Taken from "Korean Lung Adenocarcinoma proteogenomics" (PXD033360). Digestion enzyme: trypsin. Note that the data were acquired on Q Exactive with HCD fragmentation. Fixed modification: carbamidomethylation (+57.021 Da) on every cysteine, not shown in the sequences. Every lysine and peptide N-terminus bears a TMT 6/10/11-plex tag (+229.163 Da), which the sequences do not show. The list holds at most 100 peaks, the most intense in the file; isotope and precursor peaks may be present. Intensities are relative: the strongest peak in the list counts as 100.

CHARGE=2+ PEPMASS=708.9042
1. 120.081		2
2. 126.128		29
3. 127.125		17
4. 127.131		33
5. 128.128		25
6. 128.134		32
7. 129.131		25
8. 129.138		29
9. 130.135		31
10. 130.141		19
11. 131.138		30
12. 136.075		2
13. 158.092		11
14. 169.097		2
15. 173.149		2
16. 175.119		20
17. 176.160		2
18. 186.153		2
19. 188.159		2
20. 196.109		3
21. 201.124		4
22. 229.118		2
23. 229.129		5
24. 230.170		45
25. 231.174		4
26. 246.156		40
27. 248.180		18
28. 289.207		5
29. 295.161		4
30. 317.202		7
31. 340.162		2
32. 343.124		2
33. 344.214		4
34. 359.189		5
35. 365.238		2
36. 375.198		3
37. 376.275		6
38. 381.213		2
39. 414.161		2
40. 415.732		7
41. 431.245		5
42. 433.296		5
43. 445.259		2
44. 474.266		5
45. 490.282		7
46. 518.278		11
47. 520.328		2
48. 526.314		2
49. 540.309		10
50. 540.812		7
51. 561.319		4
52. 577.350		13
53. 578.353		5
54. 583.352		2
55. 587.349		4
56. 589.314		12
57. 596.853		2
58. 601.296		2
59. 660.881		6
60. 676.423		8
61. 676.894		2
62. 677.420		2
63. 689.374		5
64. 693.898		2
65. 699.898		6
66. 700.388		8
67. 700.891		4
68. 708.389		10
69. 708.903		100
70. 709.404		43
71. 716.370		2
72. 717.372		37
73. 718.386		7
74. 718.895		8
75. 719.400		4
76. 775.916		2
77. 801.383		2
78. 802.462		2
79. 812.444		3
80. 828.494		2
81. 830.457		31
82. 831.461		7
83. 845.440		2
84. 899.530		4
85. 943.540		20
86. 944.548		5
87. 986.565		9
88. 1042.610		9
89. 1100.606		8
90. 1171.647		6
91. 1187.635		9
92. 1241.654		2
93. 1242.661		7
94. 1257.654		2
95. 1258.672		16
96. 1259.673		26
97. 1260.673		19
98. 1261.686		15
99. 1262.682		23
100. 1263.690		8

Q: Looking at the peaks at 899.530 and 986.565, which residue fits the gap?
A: For a gap of 87.035, the match is serine (S), with residue mass 87.032.

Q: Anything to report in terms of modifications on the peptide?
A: None.

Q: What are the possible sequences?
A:
1) SNSAQLLVEAR	99%

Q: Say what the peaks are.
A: tag reporter 126.128 | tag reporter 127.125 | tag reporter 127.131 | tag reporter 128.128 | tag reporter 128.134 | tag reporter 129.131 | tag reporter 129.138 | tag reporter 130.135 | tag reporter 130.141 | tag reporter 131.138 | y1-NH3 158.092 | y1 175.119 | internal VE-CO 201.124 | internal VE 229.118 | y2-NH3 229.129 | cleaved tag 230.170 | cleaved tag iso1 231.174 | y2 246.156 | a1 289.207 | b1 317.202 | y3 375.198 | b2 431.245 | y4 474.266 | a3 490.282 | b3 518.278 | a4 561.319 | y5 587.349 | b4 589.314 | a5 689.374 | precursor-H2O(2+) 699.898 | precursor-NH3(2+) 700.388 | precursor-NH3(2+) iso1 700.891 | precursor(2+) 708.903 | precursor(2+) iso1 709.404 | b5 717.372 | a6 802.462 | b6-H2O 812.444 | y7 828.494 | b6 830.457 | b6 iso1 831.461 | y8 899.530 | b7 943.540 | b7 iso1 944.548 | y9 986.565 | b8 1042.610 | y10 1100.606 | b9 1171.647

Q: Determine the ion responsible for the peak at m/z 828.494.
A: That peak, m/z 828.494, is y7: the last 7 residues (QLLVEAR), charge 1+.

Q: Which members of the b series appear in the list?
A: b1, b2, b3, b4, b5, b6, b7, b8 and b9.

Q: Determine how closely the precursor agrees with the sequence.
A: Theoretical m/z = 708.9040, thus error = +0.2 ppm.

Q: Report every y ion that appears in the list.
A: y1, y2, y3, y4, y5, y7, y8, y9 and y10.